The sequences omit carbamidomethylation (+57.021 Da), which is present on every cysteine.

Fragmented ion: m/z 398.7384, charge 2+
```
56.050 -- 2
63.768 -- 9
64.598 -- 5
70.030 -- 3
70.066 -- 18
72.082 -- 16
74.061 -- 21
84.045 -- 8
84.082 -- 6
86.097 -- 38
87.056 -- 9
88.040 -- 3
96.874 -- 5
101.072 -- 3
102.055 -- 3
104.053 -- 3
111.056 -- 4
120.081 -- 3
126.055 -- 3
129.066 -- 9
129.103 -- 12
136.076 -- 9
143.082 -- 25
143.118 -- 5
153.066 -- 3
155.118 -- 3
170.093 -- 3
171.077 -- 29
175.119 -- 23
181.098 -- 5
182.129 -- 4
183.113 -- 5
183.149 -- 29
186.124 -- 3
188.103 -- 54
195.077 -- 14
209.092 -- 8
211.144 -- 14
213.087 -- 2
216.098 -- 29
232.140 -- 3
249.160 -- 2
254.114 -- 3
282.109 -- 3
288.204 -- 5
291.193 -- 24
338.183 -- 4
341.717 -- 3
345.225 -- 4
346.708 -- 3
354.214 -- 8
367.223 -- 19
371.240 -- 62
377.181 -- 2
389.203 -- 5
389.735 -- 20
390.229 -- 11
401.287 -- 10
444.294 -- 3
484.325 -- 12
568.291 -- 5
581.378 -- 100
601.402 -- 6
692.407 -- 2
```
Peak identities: 70.07: P immonium, 72.08: V immonium, 74.06: T immonium, 86.10: L/I immonium, 87.06: a1, 175.12: y1, 183.15: internal-PI-CO, 188.10: a2, 211.14: internal-PI, 216.10: b2, 291.19: y5++, 341.72: y6++, 354.21: y3-NH3, 371.24: y3, 389.74: parent-H2O++, 390.23: parent-NH3++, 484.33: y4, 581.38: y5
Hits:
1) NTPIPVR [0.98]
Elemental formula: C35H61N11O10
Precursor error: +2.5 ppm
Bonds covered: 5 of 6
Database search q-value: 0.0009
Neutral mass: 795.462 Da

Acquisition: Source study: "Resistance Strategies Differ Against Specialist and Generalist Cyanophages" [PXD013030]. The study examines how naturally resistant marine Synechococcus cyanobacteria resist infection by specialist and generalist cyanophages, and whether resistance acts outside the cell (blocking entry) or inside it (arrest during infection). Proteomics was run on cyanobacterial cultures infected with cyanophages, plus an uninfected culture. Sample conditions: organism: Synechococcus; treatment: cyanophage infection. The peptides result from digestion with trypsin. MS2 spectra: HCD, acquired on Q Exactive.